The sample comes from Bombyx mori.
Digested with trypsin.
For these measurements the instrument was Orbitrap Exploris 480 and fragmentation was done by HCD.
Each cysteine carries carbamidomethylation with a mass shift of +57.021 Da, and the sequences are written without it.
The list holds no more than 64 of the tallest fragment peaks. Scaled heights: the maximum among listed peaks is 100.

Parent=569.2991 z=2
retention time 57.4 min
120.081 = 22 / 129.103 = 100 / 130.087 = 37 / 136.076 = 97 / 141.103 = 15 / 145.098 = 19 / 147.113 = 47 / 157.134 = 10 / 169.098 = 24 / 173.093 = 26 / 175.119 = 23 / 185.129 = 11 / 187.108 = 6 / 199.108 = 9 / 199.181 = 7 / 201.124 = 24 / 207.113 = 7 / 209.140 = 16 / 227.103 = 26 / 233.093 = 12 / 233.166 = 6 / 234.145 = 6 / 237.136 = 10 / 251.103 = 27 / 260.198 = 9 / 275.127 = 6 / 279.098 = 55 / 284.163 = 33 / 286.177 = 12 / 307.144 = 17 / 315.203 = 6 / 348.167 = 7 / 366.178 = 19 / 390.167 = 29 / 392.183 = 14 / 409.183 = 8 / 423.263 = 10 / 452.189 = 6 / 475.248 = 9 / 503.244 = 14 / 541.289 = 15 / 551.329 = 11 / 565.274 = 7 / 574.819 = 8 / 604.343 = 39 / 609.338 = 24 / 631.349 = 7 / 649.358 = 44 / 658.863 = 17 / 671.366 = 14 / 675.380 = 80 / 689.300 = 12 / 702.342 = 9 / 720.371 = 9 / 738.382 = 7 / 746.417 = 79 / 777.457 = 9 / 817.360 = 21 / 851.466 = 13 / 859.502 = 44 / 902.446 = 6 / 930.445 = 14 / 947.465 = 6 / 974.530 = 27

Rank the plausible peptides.
YDLAASQTLR
Confidence: confident

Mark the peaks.
  175.12 y1
  604.34 y5
  675.38 y6
  746.42 y7
  859.50 y8
  974.53 y9
  279.10 b2
  392.18 b3
  251.10 a2
  136.08 imm(Y)

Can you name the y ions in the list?
y1, y5, y6, y7, y8 and y9.